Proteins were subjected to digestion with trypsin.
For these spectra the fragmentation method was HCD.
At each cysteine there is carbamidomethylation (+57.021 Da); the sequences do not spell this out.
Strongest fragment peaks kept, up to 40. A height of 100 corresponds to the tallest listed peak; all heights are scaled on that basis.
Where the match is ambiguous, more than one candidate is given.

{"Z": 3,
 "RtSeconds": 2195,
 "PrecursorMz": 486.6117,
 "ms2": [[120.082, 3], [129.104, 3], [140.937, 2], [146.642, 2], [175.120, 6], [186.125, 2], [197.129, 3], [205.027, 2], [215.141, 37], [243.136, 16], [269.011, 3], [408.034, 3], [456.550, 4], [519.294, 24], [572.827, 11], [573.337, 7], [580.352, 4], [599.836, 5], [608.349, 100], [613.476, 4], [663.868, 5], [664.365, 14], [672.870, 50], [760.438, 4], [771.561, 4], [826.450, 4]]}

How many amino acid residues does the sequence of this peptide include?
Peptide length = 13 residues.

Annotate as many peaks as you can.
175.120 y1 +R
519.294 y5
760.438 y7 +QI
572.827 y10++ +LRD
608.349 y11++ +A
672.870 y12++ +E
243.136 b2 +LE
826.450 b7
599.836 y11-NH3++
663.868 y12-H2O++
664.365 y12-NH3++
215.141 a2

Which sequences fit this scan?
{"LEALRDQIGSSLR": 0.99}

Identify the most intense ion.
m/z 608.349 represents y11++, namely the last 11 residues (ALRDQIGSSLR), charge 2+.